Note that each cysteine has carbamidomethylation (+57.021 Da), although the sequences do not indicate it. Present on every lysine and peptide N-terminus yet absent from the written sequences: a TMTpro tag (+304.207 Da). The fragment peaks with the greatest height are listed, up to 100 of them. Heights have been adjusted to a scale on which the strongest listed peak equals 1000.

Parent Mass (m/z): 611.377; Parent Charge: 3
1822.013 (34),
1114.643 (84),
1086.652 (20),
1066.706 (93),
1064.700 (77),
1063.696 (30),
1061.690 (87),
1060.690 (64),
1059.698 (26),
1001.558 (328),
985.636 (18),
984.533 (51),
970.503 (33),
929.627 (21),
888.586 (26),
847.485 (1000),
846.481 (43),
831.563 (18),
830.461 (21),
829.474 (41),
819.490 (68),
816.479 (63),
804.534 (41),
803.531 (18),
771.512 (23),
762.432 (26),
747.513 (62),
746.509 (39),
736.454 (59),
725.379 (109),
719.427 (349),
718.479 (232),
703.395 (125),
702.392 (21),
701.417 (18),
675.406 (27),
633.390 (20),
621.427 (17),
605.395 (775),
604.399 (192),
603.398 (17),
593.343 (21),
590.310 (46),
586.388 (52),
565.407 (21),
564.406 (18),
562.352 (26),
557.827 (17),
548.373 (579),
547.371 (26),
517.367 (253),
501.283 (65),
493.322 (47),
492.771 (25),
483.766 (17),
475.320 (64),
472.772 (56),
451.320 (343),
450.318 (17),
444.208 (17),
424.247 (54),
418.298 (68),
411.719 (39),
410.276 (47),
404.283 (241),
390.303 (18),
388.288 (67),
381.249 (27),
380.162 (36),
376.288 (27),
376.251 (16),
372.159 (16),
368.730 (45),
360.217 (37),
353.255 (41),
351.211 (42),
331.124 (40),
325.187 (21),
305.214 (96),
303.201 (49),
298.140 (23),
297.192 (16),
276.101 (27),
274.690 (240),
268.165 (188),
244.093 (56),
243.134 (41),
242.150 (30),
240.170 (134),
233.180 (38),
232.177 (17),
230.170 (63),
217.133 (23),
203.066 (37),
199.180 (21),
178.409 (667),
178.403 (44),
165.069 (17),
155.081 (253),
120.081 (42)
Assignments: 451.320 [y1] | 548.373 [y2] | 274.690 [y2^2+] | 605.395 [y3] | 303.201 [y3^2+] | 718.479 [y4] | 831.563 [y5] | 888.586 [y6] | 985.636 [y7] | 493.322 [y7^2+] | 404.283 [b1] | 517.367 [b2] | 604.399 [b3] | 719.427 [b4] | 847.485 [b5] | 1001.558 [b7] | 1114.643 [b8] | 586.388 [b3-H2O] | 701.417 [b4-H2O] | 829.474 [b5-H2O] | 830.461 [b5-NH3] | 984.533 [b7-NH3] | 376.288 [a1] | 819.490 [a5] | 1086.652 [a8] | 155.081 [internal-PG] | 203.066 [internal-SD] | 244.093 [internal-DQ] | 268.165 [internal-PGL] | 331.124 [internal-SDQ] | 381.249 [internal-PGLL] | 444.208 [internal-LSDQ] | 305.214 [intact tag]
Top hit: VLSDQPGLLGPK
Reliability: 0.99
Mods: only the fixed ones
Elemental formula: C71[13C]14H144N16[15N]4O23
Theoretical neutral mass: 1831.1064 Da
Backbone bonds with an ion: 11 of 11
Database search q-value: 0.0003
Source protein: Nck-associated protein 1 (NCKAP1, Q9Y2A7)
Location: 356-367
Taxon: Homo sapiens
Precursor neutral mass: 1831.109 Da
Specificity: one end was not made by the enzyme

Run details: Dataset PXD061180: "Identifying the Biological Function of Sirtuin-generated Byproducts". Sampled organism(s): Homo sapiens. The protein sample was treated with trypsin for digestion. Which instrument and fragmentation? Orbitrap Fusion Lumos and HCD.